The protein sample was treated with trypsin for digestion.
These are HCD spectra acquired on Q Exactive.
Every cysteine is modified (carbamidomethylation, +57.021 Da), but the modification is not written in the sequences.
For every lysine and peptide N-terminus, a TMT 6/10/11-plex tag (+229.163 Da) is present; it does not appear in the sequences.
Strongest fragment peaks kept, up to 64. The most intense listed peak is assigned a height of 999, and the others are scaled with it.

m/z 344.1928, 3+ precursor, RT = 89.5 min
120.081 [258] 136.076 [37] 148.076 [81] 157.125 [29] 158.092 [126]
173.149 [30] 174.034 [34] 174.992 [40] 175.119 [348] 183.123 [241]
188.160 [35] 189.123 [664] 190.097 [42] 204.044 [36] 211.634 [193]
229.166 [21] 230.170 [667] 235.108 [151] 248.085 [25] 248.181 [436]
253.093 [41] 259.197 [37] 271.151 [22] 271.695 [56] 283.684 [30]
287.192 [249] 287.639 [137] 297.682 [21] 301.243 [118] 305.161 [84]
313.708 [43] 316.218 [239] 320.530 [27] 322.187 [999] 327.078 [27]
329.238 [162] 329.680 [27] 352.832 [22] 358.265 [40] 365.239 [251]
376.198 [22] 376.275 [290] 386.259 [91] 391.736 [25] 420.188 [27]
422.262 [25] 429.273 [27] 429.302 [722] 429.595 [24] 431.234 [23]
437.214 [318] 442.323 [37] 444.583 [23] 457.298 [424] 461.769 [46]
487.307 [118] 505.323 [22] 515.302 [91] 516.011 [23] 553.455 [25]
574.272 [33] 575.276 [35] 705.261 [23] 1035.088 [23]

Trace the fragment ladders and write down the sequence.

Precursor m/z 344.1928 at 3+ works out to 1029.557 Da neutral mass.

y series, C-terminal residue first, counted from water plus a proton (19.018):
y1 175.119: +156.101 = R
y2 322.187: +147.068 = F
y3 437.214: +115.027 = D
y4 574.272: +137.058 = H
From: last y ion; to: whole peptide (MH+); difference: 456.29 = a gap that could be A + R, or L/I + N, or Q + V, after taking off the terminal +229.16

The b ions, taken from the N-terminus, build up from a proton (1.007):
b1 287.192: +286.185 = G with the terminal +229.16
b3 457.298: +170.106 = a gap that could be A + V, or G + L/I

That gives G[gap 170.106]HDFR; these steps do not settle the rest.

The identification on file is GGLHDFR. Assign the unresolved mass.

Gap 170.106 -> GL (170.106)
The peptide's calculated mass is 1029.556 Da.

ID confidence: 98%
Annotated peaks:
| m/z | ion |
|---|---|
| 322.187 | y2 |
| 429.302 | a3 |
| 230.170 | whole tag |
| 457.298 | b3 |
| 175.119 | y1 |
| 437.214 | y3 |
| 120.081 | F immonium |
| 287.192 | b1 |
| 316.218 | a2 |
| 287.639 | y4^2 |
| 158.092 | y1-NH3 |
| 305.161 | y2-NH3 |
| 253.093 | int HD |
| 259.197 | a1 |
| 574.272 | y4 |
| 420.188 | y3-NH3 |
| 297.682 | b4^2 |